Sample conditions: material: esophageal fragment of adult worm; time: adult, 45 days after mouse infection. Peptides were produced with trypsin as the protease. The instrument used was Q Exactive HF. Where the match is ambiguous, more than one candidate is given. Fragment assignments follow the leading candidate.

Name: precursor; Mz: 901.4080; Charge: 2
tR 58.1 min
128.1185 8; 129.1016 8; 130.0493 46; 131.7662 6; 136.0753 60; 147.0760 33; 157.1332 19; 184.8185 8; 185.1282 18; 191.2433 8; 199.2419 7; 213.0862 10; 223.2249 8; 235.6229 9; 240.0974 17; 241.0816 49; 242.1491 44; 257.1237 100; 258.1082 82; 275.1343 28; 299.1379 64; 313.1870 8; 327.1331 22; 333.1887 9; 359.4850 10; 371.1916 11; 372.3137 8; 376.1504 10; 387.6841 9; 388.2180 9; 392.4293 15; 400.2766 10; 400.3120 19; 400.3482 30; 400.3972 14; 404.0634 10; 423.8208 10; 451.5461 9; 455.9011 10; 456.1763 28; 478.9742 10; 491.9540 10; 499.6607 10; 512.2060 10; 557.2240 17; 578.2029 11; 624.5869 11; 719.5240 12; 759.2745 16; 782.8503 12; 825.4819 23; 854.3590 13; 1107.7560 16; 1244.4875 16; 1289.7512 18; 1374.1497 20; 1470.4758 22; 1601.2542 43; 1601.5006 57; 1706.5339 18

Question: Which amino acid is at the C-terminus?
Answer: The residue is glutamine (Q).

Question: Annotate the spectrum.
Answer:
  147.0760 y1
  275.1343 y2
  388.2180 y3
  327.1331 b2
  456.1763 b3
  557.2240 b4
  759.2745 b6
  1244.4875 b11
  130.0493 y1-NH3
  257.1237 y2-H2O
  258.1082 y2-NH3
  371.1916 y3-NH3
  854.3590 b7-H2O
  299.1379 a2
  313.1870 int. ALQ
  136.0753 imm. Y

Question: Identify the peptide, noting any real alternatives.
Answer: YYETSDIGEEGVALQQ
Chance of being right: 99%
Not ruled out: none in contention

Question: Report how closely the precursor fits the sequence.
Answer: Theory gives m/z 901.4100; the error is then -2.2 ppm.